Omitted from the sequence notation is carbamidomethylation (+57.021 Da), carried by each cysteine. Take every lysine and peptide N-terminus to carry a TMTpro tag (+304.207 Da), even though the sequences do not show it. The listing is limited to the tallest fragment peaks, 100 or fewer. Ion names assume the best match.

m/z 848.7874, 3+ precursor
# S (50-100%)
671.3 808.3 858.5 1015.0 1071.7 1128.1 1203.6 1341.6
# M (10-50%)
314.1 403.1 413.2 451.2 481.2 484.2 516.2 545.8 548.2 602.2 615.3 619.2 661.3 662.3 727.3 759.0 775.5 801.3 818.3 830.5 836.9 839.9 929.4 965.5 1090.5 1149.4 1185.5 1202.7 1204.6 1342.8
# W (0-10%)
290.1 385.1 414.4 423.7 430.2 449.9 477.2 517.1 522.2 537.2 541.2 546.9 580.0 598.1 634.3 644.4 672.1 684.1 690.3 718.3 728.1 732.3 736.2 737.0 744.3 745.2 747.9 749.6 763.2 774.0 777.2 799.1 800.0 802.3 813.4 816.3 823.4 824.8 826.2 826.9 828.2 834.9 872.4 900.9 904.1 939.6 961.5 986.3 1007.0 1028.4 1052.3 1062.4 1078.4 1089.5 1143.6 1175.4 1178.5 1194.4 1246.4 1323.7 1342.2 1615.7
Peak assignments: {"290.1": "y2 +DR", "403.1": "y3 +L", "516.2": "y4 +L", "615.3": "y5 +V", "744.3": "y6 +E", "801.3": "y7 +G", "858.5": "y8 +G", "929.4": "y9 +A", "1028.4": "y10 +V", "1143.6": "y11 +D", "1341.6": "y13 +PT", "671.3": "y13(2+)", "477.2": "b2 +TA", "548.2": "b3 +A", "661.3": "b4 +I", "775.5": "b5 +N", "423.7": "b6(2+) +A", "961.5": "b7 +D", "481.2": "b7(2+)", "1090.5": "b8 +E", "545.8": "b8(2+)", "1203.6": "b9 +L", "602.2": "b9(2+)", "759.0": "b12(2+) +PTD", "1615.7": "b13 +V", "808.3": "b13(2+)", "872.4": "b15(2+) +AG", "900.9": "b16(2+) +G", "965.5": "b17(2+) +E", "1015.0": "b18(2+) +V", "1071.7": "b19(2+) +L", "1128.1": "b20(2+) +L", "385.1": "y3-H2O", "727.3": "y6-NH3", "834.9": "b14-H2O(2+)", "1185.5": "b9-H2O or b21(2+)", "517.1": "y4 iso1", "662.3": "b4 iso1", "745.2": "y6 iso1", "802.3": "y7 iso1", "1204.6": "b9 iso1"}
Assignment: TAAINADELPTDVAGGEVLLDR (confidence 0.99)
Mods: only the fixed ones
Elemental formula: C103[13C]7H183N27[15N]2O39
Calculated mass: 2543.3404 Da
Mass error: +0.0 ppm
Matched intensity: 70%
Backbone bonds with an ion: 18 of 21
Source protein: Spectrin alpha chain, erythrocytic 1 (SPTA1, P02549)
Protein positions: 390-411
Precursor neutral mass: 2543.340 Da

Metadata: Source organism: Homo sapiens. Peptides were produced with trypsin as the protease. Instrument: Orbitrap Fusion Lumos (fragmentation by CID). Low-resolution MS/MS; allow 0.5 m/z on fragment masses.